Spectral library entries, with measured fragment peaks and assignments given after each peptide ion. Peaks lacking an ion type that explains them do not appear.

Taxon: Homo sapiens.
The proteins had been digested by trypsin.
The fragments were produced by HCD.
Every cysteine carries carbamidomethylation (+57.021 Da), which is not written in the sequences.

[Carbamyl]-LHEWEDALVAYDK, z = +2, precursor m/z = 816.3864
129.102 / 30 <a_1>
130.086 / 23 <y_1-NH3>
136.076 / 35 <Y immonium>
147.113 / 38 <y_1>
157.134 / 17 <int(AL-CO)>
185.128 / 34 <int(AL)>
239.114 / 12 <int(HE-CO)>
244.129 / 10 <y_2-H2O>
249.098 / 13 <int(HE-H2O)>
262.140 / 74 <y_2>
266.161 / 11 <a_2>
267.109 / 40 <int(HE)>
279.097 / 11 <int(YD)>
294.156 / 100 <b_2>
316.114 / 13 <int(EDA)>
355.234 / 20 <int(ALVA)>
423.198 / 63 <b_3>
425.203 / 62 <y_3>
429.197 / 12 <int(EDAL)>
496.240 / 93 <y_4>
595.309 / 43 <y_5>
609.278 / 10 <b_4>
708.391 / 13 <y_6>
738.345 / 25 <y_12²⁺>
779.430 / 15 <y_7>
894.458 / 16 <y_8>
924.385 / 54 <b_7>
1023.498 / 23 <y_9>
1037.468 / 28 <b_8>
1209.578 / 42 <y_10>
1338.619 / 37 <y_11>
Match confidence: almost certain, 99%

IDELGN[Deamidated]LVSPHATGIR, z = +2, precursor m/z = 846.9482
175.119 / 3 <y_1>
229.117 / 6 <b_2>
345.223 / 6 <y_3>
358.162 / 17 <b_3>
471.244 / 8 <b_4>
643.288 / 8 <b_6>
668.371 / 21 <y_13²⁺>
732.895 / 7 <y_14²⁺>
751.423 / 42 <y_7>
756.385 / 16 <b_7>
837.940 / 9 <p-H2O²⁺>
838.448 / 100 <y_8>
855.443 / 19 <b_8>
937.527 / 32 <y_9>
1050.603 / 7 <y_10>
1222.662 / 22 <y_12>
Match confidence: almost certain, 99%

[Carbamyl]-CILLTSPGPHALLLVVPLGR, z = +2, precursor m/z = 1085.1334
175.119 / 8 <y_1>
176.049 / 5 <a_1>
204.044 / 49 <b_1>
227.176 / 4 <int(IL)>
310.212 / 3 <int(VPL)>
317.128 / 100 <b_2>
328.224 / 3 <int(LLT)>
389.193 / 4 <int(PGPH)>
402.216 / 5 <a_3>
425.250 / 5 <y_4-NH3>
430.211 / 73 <b_3>
442.277 / 44 <y_4>
460.230 / 6 <int(PGPHA)>
541.346 / 17 <y_5>
543.295 / 12 <b_4>
573.314 / 5 <int(PGPHAL)>
626.332 / 6 <b_5-H2O>
640.414 / 12 <y_6>
642.909 / 5 <y_12²⁺>
719.948 / 24 <y_14²⁺>
753.497 / 12 <y_7>
763.464 / 10 <y_15²⁺>
813.987 / 4 <y_16²⁺>
866.582 / 13 <y_8>
870.530 / 5 <y_17²⁺>
927.071 / 3 <y_18²⁺>
979.666 / 13 <y_9>
1050.703 / 12 <y_10>
1187.763 / 3 <y_11>
1284.814 / 10 <y_12>
1341.835 / 11 <y_13>
1438.889 / 73 <y_14>
1525.920 / 26 <y_15>
1529.852 / 3 <b_14>
1626.968 / 34 <y_16>
1727.988 / 3 <b_16>
1740.055 / 15 <y_17>
1853.133 / 3 <y_18>
1854.136 / 4 <y_18 iso1>
Match confidence: almost certain, 99%